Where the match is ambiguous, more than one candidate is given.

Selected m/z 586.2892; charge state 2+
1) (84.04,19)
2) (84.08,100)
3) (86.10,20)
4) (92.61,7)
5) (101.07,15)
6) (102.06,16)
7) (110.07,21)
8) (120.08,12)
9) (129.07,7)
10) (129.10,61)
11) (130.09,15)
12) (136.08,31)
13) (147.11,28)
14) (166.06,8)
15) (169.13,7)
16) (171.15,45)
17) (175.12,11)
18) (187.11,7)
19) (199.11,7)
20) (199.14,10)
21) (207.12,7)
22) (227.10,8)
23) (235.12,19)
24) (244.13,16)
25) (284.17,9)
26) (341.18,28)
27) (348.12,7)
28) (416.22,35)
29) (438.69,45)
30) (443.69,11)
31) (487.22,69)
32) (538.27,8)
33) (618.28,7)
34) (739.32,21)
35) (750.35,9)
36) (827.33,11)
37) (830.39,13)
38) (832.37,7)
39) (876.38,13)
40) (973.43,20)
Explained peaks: y1 at 147.11 | y6 at 739.32 | y7 at 876.38 | y7^2+ at 438.69 | y8 at 973.43 | y8^2+ at 487.22 | b2 at 199.14 | y1-H2O at 129.10 | y1-NH3 at 130.09 | y2-H2O at 244.13 | a2 at 171.15 | imm. Q-NH3 at 84.04 | imm. K-NH3 at 84.08 | imm. Q at 101.07 | imm. H at 110.07 | imm. F at 120.08
Plausible peptides: {"VVPHDQSFDK": 0.90}
Molecular formula: C52H78N14O17 | Monoisotopic mass: 1170.5669 Da | Intensity explained: 63% | Precursor neutral mass: 1170.564 Da | Order taken from the database: D5-D9

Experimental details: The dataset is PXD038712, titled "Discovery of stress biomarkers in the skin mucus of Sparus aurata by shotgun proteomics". The sample is from Sparus aurata. Enzymatic digestion was performed using trypsin. Tandem mass spectra were obtained on Q Exactive.